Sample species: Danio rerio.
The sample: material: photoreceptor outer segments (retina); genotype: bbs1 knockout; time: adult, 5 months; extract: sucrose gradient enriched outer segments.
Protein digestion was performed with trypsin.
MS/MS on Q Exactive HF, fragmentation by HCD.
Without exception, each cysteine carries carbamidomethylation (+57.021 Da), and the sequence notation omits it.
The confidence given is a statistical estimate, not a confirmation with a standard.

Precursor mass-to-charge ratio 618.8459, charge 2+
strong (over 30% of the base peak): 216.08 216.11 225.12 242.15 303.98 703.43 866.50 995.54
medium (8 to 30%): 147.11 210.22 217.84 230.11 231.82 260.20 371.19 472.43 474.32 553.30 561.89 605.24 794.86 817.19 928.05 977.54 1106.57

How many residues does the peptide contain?
It has 10 residues.

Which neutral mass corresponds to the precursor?
The value is 1235.677 Da, the product of (m/z − 1.00728) and 2.

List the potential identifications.
LQEYTQTILK
How sure: high

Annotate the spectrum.
y1 147.11, b2-17 225.12, internal TQ 230.11, b2 242.15, y2 260.20, b3 371.19, y9-18^2 553.30, y6 703.43, y7 866.50, y8-18 977.54, y8 995.54, y9-17 1106.57

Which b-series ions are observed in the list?
b2 and b3.

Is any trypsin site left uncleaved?
No.